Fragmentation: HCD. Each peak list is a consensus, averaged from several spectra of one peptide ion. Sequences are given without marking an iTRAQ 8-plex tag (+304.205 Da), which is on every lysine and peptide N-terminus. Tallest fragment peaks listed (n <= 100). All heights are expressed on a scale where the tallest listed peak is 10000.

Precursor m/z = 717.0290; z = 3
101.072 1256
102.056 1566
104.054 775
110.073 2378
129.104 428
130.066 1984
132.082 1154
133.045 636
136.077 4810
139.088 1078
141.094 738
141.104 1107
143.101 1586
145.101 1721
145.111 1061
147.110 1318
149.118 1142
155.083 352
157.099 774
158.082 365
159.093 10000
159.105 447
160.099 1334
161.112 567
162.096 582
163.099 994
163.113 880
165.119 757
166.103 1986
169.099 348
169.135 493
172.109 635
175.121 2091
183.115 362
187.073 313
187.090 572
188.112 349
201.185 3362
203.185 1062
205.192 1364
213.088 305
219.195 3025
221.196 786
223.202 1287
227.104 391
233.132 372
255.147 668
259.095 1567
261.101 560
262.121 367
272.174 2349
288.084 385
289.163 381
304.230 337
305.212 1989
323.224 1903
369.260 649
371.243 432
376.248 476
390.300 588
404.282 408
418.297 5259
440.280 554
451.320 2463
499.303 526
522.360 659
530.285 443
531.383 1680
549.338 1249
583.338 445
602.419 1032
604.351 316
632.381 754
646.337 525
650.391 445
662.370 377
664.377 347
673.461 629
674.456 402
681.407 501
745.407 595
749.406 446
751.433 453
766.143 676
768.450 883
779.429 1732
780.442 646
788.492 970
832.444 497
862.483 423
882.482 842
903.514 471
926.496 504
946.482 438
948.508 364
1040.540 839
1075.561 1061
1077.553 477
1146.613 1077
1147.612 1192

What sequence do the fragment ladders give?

The uncharged mass of the precursor at m/z 717.0290 (3+) is 2148.065 Da.

y-ion ladder, read starting at the C-terminus, from H2O plus a proton (19.018):
y1 175.121: +156.103 = R
y2 272.174: +97.053 = P
y3 371.243: +99.069 = V
y4 499.303: +128.060 = Q
y5 646.337: +147.034 = M(+15.99)
y6 745.407: +99.070 = V
y7 832.444: +87.037 = S
y8 946.482: +114.038 = N
The whole peptide (MH+) lies 1202.59 above the last y ion, matching a gap, not read here

b series (read from the N-terminus; start 1.007, a proton):
b1 418.297: +417.290 = L/I with the terminal +304.21
b2 549.338: +131.041 = M
b3 650.391: +101.053 = T
b4 779.429: +129.038 = E
b5 926.496: +147.067 = F
b6 1040.540: +114.044 = N

b 1040.540 plus y 946.482 differs from the neutral mass plus two protons by 163.06 = Y

It matches LMTEFNYNSVM(+15.99)QVPR, which is 2148.065 Da by calculation. The steps do not tell L from I, so the letters chosen there are not shown by the ladders.

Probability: 0.99
Assignments: {"b1+": 418.297, "imm(Y)": 136.077, "y2+": 272.174, "y1+": 175.121, "intact tag": 305.212, "b4+": 779.429, "imm(E)": 102.056, "imm(Q)": 101.072, "b2+": 549.338, "y7-CH4SO+": 768.450, "y8-CH4SO+": 882.482, "b6+": 1040.540, "imm(M)": 104.054, "b3-H2O+": 632.381, "y2-NH3+": 255.147, "b4+ isotope": 780.442, "y6+": 745.407, "a1+": 390.300, "y4+": 499.303, "y5+": 646.337, "b5+": 926.496, "y6-CH4SO+": 681.407, "y7+": 832.444, "a4+": 751.433, "b3+": 650.391, "y8+": 946.482, "y3+": 371.243}